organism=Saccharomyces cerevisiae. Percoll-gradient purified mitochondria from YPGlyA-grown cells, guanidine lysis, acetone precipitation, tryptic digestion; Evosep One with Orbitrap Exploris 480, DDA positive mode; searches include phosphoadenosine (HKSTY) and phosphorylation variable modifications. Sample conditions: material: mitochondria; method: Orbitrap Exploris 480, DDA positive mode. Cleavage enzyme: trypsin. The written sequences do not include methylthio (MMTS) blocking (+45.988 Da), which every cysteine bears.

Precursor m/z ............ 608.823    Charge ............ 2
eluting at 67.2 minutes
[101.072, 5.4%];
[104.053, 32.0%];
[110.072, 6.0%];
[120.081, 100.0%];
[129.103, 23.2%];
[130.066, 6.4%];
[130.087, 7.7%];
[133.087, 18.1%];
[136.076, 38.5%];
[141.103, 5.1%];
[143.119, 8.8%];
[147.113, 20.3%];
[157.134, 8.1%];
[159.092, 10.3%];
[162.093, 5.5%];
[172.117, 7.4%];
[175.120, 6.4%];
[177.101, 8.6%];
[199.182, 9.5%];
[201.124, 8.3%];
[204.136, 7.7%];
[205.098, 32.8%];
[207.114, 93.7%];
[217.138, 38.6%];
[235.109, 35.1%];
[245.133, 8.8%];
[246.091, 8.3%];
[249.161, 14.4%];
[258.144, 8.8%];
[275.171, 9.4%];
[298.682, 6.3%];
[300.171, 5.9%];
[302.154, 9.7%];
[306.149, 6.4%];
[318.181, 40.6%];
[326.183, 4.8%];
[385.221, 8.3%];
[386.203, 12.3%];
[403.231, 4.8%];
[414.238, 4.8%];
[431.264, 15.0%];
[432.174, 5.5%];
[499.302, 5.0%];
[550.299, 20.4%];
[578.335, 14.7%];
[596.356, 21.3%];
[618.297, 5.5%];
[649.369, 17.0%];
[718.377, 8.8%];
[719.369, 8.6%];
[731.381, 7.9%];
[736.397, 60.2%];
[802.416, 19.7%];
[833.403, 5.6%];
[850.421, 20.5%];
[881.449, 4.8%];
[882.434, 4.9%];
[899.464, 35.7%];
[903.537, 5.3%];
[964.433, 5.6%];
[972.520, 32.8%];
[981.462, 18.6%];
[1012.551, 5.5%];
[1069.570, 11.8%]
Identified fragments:
147.113	y(1) +K
204.136	y(2) +G
431.264	y(4) +LN
578.335	y(5) +F
649.369	y(6) +A
736.397	y(7) +S
1012.551	y(9) +LY
1069.570	y(10) +G
205.098	b(2) +FG
318.181	b(3) +L
899.464	b(8)
129.103	y(1)-18
130.087	y(1)-17
414.238	y(4)-17
719.369	y(7)-17
882.434	y(8)-17
300.171	b(3)-18
881.449	b(8)-18
177.101	a(2)
306.149	SAF internal
120.081	immonium F
136.076	immonium Y
Proposed sequence: FGLYSAFLNGK (confidence 0.99)
Chemical formula: C59H85N13O15
Monoisotopic mass: 1215.6288 Da
Intensity explained: 45%
Bond coverage: 10 of 10
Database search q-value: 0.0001
Taxon: Saccharomyces cerevisiae